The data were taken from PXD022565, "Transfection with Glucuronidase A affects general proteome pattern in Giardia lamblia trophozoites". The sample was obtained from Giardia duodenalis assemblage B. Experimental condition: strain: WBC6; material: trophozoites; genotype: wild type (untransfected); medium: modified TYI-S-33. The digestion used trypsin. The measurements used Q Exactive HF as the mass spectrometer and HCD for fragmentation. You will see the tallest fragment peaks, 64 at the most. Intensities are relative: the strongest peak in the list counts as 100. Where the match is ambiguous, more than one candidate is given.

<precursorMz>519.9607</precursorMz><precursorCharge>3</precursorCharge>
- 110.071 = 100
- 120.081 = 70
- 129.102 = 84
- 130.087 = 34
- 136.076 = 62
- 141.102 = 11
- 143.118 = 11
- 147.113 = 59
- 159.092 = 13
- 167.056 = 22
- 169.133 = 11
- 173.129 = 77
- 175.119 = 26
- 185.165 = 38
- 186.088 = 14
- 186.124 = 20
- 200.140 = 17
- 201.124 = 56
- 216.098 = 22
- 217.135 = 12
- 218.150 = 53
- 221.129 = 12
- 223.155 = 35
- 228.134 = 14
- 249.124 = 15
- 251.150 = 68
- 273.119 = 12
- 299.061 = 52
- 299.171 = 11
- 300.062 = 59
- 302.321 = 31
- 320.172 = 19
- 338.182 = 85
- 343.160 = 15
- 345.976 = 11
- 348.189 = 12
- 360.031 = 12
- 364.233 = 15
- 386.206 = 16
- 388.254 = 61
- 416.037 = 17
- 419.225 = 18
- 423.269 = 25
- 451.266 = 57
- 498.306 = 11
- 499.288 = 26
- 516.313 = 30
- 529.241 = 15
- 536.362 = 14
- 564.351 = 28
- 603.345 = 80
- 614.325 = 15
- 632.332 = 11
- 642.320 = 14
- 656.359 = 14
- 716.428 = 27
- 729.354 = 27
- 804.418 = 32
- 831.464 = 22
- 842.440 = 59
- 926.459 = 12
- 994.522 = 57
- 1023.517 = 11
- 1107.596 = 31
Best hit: ISLHIYDLSQGIAK
Probability correct: 0.98
Mods: none
Monoisotopic mass: 1556.8562 Da
Precursor mass error: +2.6 ppm
Share of listed intensity explained: 69%
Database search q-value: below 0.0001
Order not shown by the fragments: I1-S2, L3-H4
What each peak is: 147.11 -> y1 +K, 218.15 -> y2 +A, 388.25 -> y4 +GI, 516.31 -> y5 +Q, 603.35 -> y6 +S, 716.43 -> y7 +L, 831.46 -> y8 +D, 994.52 -> y9 +Y, 1107.60 -> y10 +I, 201.12 -> b2 +IS, 451.27 -> b4 +LH, 564.35 -> b5 +I, 842.44 -> b7 +YD, 614.33 -> b11²⁺, 129.10 -> y1-H2O, 130.09 -> y1-NH3, 200.14 -> y2-H2O, 499.29 -> y5-NH3, 217.14 -> b4-H2O²⁺, 173.13 -> a2, 423.27 -> a4, 186.09 -> internal-QG, 216.10 -> internal-SQ, 223.16 -> internal-LH-CO, 251.15 -> internal-LH, 273.12 -> internal-SQG, 299.17 -> internal-QGI, 320.17 -> internal-SLH-H2O, 338.18 -> internal-SLH, 364.23 -> internal-LHI, 386.21 -> internal-LSQG, 529.24 -> internal-HIYD, 110.07 -> H immonium, 136.08 -> Y immonium